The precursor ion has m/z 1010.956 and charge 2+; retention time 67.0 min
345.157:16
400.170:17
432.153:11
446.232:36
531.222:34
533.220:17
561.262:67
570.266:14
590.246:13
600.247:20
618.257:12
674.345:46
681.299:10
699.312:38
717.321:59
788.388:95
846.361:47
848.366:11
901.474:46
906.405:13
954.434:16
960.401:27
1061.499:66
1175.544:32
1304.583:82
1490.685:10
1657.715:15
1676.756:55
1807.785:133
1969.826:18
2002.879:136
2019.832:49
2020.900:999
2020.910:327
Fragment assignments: 446.23 y4; 561.26 y5 +D; 674.35 y6 +L; 788.39 y7 +N; 901.47 y8 +L; 1061.50 y9 +C[+57.0215]; 1175.54 y10 +N; 1304.58 y11 +E; 1490.69 y13 +SV; 1676.76 y15 +GE; 1807.79 y16 +M; 345.16 b4; 531.22 b6 +GE; 618.26 b7 +S; 717.32 b8 +V; 846.36 b9 +E; 960.40 b10 +N; 600.25 b7-H2O; 699.31 b8-H2O; 2020.90 precursor
Candidate: GGVMGESVENC[+57.0215]LNLDGVDR
Probability correct: 99%
Mods: carbamidomethylation on C11 | Elemental formula: C80H133N25O32S2 | Calculated mass: 2019.8990 Da | Intensity explained: 74% | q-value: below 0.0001 | Observed mass: 2019.897 Da | Order not fixed by the main ion series: G1-V3, G5-E6, G16-R19

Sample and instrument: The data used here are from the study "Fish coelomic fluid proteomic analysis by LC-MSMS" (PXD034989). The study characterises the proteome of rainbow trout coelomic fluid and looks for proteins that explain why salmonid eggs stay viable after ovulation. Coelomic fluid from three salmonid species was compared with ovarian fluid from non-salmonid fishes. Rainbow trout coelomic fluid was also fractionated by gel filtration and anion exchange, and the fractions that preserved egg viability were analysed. The peptides result from digestion with trypsin. The mass spectrometer was timsTOF Pro.